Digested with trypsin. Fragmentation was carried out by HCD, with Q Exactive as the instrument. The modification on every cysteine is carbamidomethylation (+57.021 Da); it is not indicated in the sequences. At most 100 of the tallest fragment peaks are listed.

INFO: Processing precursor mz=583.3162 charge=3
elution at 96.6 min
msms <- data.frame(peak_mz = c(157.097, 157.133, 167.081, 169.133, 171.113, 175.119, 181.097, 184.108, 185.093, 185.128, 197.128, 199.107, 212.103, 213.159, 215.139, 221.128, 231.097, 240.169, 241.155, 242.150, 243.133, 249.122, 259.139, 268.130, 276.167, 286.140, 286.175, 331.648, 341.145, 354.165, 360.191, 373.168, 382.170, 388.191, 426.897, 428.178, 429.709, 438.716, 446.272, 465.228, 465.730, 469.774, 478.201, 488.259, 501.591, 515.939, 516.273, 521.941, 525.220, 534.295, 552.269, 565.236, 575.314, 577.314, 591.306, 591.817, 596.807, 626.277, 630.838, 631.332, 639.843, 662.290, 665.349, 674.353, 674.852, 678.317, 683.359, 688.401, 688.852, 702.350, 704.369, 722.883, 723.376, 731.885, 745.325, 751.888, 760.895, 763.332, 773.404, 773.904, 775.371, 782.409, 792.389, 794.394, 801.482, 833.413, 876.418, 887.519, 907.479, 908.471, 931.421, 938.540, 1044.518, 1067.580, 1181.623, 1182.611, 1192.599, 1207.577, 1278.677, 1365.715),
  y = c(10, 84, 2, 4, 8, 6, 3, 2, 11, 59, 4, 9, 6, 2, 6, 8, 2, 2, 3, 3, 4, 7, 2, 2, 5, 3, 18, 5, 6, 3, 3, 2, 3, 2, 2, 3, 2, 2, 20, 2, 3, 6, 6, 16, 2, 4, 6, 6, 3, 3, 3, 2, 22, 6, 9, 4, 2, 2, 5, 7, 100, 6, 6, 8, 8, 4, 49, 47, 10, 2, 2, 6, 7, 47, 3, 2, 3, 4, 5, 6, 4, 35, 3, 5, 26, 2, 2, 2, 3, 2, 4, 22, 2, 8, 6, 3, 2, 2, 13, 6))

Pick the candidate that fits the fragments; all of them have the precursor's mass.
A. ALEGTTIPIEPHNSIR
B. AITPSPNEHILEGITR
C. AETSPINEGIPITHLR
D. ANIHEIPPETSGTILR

B, AITPSPNEHILEGITR. b and y ion matches: 4 for A, 19 for B, 2 for C and 1 for D.

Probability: 99%
Peak labels: 639.843 = y11^2 | 157.133 = a2 | 185.128 = b2 | 683.359 = y12^2 | 731.885 = y13^2 | 688.401 = y6 | 782.409 = y14^2 | 801.482 = y7 | 575.314 = y5 | 938.540 = y8 | 446.272 = y4 | 286.175 = b3 | 488.259 = y13^3 | 1278.677 = y11 | 185.093 = internal PS | 157.097 = internal PS-CO | 199.107 = internal TP | 674.852 = y12-NH3^2 | 1067.580 = y9 | 674.353 = y12-H2O^2 | 171.113 = internal GI | 723.376 = y13-NH3^2 | 631.332 = y11-NH3^2 | 577.314 = parent-H2O^3 | 662.290 = internal PSPNEH | 521.941 = y14^3 | 341.145 = internal PNE | 215.139 = internal IT | 722.883 = y13-H2O^2 | 1181.623 = y10 | 773.904 = y14-H2O^2+i | 1365.715 = y12 | 478.201 = internal PNEH | 175.119 = y1 | 469.774 = y8^2 | 212.103 = internal PN | 630.838 = y11-H2O^2 | 773.404 = y14-H2O^2 | 276.167 = y2 | 197.128 = internal IT-H2O | 243.133 = internal LE | 181.097 = internal TP-H2O | 286.140 = internal TPS | 534.295 = y9^2 | 428.178 = internal SPNE | 792.389 = b8-H2O | 465.228 = b9-H2O^2 | 268.130 = internal TPS-H2O | 167.081 = internal PS-H2O | 704.369 = internal PNEHIL | 259.139 = y2-NH3 | 184.108 = internal PN-CO
Likely also present: EELELFEEK (2+), giving 552.269 = y4 | 665.349 = y5 | 794.394 = y6 | 907.479 = y7